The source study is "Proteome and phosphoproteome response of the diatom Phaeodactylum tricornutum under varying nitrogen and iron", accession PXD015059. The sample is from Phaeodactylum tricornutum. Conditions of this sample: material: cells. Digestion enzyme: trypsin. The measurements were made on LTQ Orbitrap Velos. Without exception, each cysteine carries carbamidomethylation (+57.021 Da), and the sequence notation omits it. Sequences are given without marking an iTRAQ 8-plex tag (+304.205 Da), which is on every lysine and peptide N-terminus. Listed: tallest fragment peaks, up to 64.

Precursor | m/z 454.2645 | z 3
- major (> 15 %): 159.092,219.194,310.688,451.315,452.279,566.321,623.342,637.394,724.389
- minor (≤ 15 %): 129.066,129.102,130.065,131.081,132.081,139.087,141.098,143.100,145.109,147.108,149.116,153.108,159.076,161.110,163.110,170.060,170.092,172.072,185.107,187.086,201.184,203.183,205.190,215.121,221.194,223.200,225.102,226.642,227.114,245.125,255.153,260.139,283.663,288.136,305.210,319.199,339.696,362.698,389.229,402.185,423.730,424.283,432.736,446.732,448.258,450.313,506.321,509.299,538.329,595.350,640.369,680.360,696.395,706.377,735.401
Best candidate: FGGGTWK
Certainty: 99%
Theoretical neutral mass: 1359.7760 Da | Cleavages seen: 6 of 6 | Neutral mass: 1359.772 Da | Order not shown by the fragments: none
Assigned peaks: 131.08 (int(GT-CO)), 159.08 (int(GT)), 159.09 (immonium W), 172.07 (int(GGG)), 305.21 (cleaved tag), 310.69 (y2-NH3(2+)), 319.20 (y2(2+)), 389.23 (y4-H2O(2+)), 424.28 (a1), 448.26 (parent-H2O(3+)), 451.32 (y1), 452.28 (b1), 509.30 (b2), 538.33 (a3), 566.32 (b3), 595.35 (a4), 623.34 (b4), 637.39 (y2), 696.40 (a5), 706.38 (b5-H2O), 724.39 (b5)